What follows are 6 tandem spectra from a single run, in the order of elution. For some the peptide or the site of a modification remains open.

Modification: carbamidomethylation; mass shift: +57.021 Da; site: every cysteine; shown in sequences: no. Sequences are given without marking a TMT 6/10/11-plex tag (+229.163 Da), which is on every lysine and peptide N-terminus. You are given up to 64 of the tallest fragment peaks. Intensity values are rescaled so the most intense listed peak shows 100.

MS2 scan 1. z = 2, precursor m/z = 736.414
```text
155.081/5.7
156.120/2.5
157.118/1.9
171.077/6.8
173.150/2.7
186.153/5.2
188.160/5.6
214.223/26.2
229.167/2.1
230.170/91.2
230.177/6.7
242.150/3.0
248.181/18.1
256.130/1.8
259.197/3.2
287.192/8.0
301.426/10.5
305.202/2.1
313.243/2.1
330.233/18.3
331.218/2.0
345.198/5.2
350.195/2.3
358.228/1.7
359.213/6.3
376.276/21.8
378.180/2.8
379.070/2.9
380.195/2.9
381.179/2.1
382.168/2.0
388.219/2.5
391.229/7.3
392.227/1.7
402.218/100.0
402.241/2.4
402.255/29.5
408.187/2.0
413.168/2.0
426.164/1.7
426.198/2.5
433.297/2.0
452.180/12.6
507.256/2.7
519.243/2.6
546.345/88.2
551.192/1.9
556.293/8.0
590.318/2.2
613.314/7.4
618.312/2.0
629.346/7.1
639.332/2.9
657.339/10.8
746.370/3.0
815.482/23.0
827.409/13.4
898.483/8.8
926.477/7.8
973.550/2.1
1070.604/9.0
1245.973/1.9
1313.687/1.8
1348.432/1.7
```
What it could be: {"GDPGTP(+15.99)GVP(+15.99)GK": "75%"}
Measured neutral mass: 1470.813 Da
Fragment annotation: [(155.081, "int. PG"), (171.077, "int. P(+15.99)G"), (230.170, "cleaved tag"), (256.130, "int. PGT"), (259.197, "a1"), (287.192, "b1"), (376.276, "y1"), (402.218, "b2"), (426.198, "int. PGTP(+15.99)G"), (433.297, "y2"), (546.345, "y3"), (556.293, "b4"), (629.346, "a5"), (639.332, "b5-H2O"), (657.339, "b5"), (815.482, "y6"), (827.409, "b7"), (898.483, "a8"), (926.477, "b8"), (973.550, "y8"), (1070.604, "y9")]

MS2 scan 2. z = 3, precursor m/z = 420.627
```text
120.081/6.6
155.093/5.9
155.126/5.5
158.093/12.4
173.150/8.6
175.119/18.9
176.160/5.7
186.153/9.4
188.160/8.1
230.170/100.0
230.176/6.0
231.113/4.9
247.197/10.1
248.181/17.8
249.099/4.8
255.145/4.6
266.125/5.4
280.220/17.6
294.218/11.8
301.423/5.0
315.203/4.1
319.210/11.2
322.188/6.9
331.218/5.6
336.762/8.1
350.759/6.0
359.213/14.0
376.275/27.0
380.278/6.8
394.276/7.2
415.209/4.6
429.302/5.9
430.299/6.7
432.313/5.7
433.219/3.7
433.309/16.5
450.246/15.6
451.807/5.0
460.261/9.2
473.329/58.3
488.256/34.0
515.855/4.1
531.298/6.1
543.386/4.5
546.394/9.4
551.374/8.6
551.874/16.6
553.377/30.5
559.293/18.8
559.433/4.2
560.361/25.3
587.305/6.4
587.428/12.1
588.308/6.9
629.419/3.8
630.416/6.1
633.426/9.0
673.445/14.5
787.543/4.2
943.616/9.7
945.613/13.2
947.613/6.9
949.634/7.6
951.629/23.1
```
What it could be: not identified
Measured neutral mass: 1258.859 Da

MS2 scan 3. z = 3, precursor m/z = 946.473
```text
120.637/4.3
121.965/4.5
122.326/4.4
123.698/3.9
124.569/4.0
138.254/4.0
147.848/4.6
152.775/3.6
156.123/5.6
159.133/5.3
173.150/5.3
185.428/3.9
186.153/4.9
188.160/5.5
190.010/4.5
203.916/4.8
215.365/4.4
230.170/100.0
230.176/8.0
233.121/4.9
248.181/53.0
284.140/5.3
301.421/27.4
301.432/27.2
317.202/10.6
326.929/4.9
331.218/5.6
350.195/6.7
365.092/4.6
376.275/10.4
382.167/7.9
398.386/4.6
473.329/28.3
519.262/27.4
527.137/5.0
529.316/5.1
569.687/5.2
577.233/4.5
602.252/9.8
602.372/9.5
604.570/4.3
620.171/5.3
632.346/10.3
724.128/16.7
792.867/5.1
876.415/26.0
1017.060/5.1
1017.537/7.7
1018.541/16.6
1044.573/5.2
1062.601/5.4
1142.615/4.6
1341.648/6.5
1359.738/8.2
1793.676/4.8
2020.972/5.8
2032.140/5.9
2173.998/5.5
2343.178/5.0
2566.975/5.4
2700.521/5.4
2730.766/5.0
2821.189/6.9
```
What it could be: {"SSDLEDNRSEDSVRPWTCPK as its M+1 isotope": "90%"}
Modified residues: only the fixed ones
Measured neutral mass: 2836.397 Da (M+1 peak)
Residues whose order the peaks leave open: S2-D3, E5-D6, N7-D11, S12-R14, P15-C18
Fragment annotation: [(230.170, "cleaved tag"), (317.202, "b1"), (376.275, "y1"), (473.329, "y2"), (519.262, "b3"), (632.346, "b4"), (876.415, "b6"), (1017.537, "y6"), (1018.541, "y6 13C"), (1359.738, "y9")]

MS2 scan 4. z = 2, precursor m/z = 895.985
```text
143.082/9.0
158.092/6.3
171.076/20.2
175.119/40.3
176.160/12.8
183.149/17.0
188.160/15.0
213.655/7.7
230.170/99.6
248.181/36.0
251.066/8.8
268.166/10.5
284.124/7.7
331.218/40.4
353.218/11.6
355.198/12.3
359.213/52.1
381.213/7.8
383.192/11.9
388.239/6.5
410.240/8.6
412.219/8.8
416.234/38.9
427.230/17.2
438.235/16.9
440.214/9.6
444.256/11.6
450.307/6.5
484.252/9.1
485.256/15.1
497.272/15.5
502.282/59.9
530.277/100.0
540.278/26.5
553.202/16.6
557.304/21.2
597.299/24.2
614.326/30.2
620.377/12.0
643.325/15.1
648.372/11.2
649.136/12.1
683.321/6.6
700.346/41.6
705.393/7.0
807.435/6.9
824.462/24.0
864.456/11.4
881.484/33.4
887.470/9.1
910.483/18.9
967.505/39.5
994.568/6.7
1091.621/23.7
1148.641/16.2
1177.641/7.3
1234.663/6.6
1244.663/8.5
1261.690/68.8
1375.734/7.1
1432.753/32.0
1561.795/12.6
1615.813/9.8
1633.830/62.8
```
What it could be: {"EGNP(+15.99)GPLGPIGP(+15.99)P(+15.99)GVR": "75%"}
Measured neutral mass: 1789.955 Da
Fragment annotation: [(143.082, "int. P(+15.99)G-CO"), (158.092, "y1-NH3"), (171.076, "int. P(+15.99)G"), (175.119, "y1"), (230.170, "cleaved tag"), (268.166, "int. GPL"), (284.124, "int. GP(+15.99)P(+15.99)"), (331.218, "a1"), (359.213, "b1"), (381.213, "int. P(+15.99)GPL"), (383.192, "int. P(+15.99)P(+15.99)GV"), (388.239, "a2"), (416.234, "b2"), (427.230, "y4-NH3"), (438.235, "int. P(+15.99)GPLG"), (444.256, "y4"), (502.282, "a3"), (530.277, "b3"), (540.278, "y5-NH3"), (557.304, "y5"), (597.299, "y6-NH3"), (614.326, "y6"), (643.325, "b4"), (683.321, "b5-NH3"), (700.346, "b5"), (807.435, "y8-NH3"), (824.462, "y8"), (864.456, "y9-NH3"), (881.484, "y9"), (887.470, "precursor-NH3^2+"), (910.483, "b7"), (967.505, "b8"), (994.568, "y10"), (1091.621, "y11"), (1148.641, "y12"), (1177.641, "b10"), (1234.663, "b11"), (1244.663, "y13-NH3"), (1261.690, "y13"), (1375.734, "y14"), (1432.753, "y15")]

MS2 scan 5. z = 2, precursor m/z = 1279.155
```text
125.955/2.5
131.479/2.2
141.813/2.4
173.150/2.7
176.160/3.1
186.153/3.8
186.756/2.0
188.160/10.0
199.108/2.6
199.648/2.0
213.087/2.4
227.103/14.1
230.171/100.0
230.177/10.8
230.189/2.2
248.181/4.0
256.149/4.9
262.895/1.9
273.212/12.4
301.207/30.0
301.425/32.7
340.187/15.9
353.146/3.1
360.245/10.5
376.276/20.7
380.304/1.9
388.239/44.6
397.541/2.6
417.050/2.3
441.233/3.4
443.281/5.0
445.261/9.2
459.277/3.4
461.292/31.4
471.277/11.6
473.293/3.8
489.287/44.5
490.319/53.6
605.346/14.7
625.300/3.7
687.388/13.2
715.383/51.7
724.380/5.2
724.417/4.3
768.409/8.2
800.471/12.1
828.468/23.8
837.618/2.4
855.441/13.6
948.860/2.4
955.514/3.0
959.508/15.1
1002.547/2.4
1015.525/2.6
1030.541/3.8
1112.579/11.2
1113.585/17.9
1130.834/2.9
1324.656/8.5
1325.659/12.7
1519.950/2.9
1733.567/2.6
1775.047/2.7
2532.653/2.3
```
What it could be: {"ASTPEIMATTPDGTVSYDNK as its M+1 isotope": "99%"}
Modified residues: only the fixed ones
Measured neutral mass: 2556.295 Da (M+1 peak)
Residues whose order the peaks leave open: P4-E5, P11-D12, G13-V15
Fragment annotation: [(199.108, "int. TP"), (213.087, "int. PD"), (227.103, "int. PE"), (230.171, "cleaved tag"), (273.212, "a1"), (301.207, "b1"), (340.187, "int. PEI"), (360.245, "a2"), (376.276, "y1"), (388.239, "b2"), (441.233, "int. TPEI"), (461.292, "a3"), (471.277, "b3-H2O"), (473.293, "y2-NH3"), (489.287, "b3"), (490.319, "y2"), (605.346, "y3"), (687.388, "a5"), (715.383, "b5"), (768.409, "y4"), (800.471, "a6"), (828.468, "b6"), (855.441, "y5"), (959.508, "b7"), (1002.547, "a8"), (1030.541, "b8"), (1112.579, "y8"), (1113.585, "b9-H2O"), (1324.656, "y10"), (1325.659, "y10 13C")]

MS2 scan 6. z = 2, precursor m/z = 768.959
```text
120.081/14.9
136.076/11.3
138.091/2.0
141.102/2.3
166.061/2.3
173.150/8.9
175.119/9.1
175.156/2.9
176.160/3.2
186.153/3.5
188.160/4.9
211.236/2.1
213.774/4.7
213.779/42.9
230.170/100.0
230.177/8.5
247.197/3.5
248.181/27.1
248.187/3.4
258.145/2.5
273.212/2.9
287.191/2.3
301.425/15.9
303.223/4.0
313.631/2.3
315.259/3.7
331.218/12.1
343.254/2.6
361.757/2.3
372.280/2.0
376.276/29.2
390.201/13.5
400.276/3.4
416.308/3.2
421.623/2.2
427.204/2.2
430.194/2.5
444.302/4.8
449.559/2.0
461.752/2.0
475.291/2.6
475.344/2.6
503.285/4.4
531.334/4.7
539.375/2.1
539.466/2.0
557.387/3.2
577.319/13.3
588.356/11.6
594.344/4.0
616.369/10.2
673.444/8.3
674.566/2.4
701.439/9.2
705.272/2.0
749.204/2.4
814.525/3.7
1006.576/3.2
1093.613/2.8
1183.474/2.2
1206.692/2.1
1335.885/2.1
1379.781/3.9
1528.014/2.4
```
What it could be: {"TLSGLLEW(+31.99)K": "90%"}
Modified residues: dioxidation on W8
Measured neutral mass: 1535.903 Da
Residues whose order the peaks leave open: none
Fragment annotation: [(230.170, "cleaved tag"), (258.145, "int. LSG"), (303.223, "a1"), (331.218, "b1"), (376.276, "y1"), (416.308, "a2"), (444.302, "b2"), (531.334, "b3"), (577.319, "y2-NH3"), (588.356, "b4"), (594.344, "y2"), (673.444, "a5"), (701.439, "b5"), (814.525, "b6"), (1006.576, "y6"), (1093.613, "y7"), (1206.692, "y8")]

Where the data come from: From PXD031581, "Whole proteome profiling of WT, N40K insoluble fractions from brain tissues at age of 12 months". Species: Mus musculus. Experimental condition: run type: fraction series; material: hippocampus; time: 12 months of age; extract: RIPA-insoluble fraction (8 M urea, 2% SDS); tmt mix: wild type and N40K transgenic; fraction: 34. Proteins were proteolysed with trypsin. Precursors were fragmented using HCD; instrument: Q Exactive HF.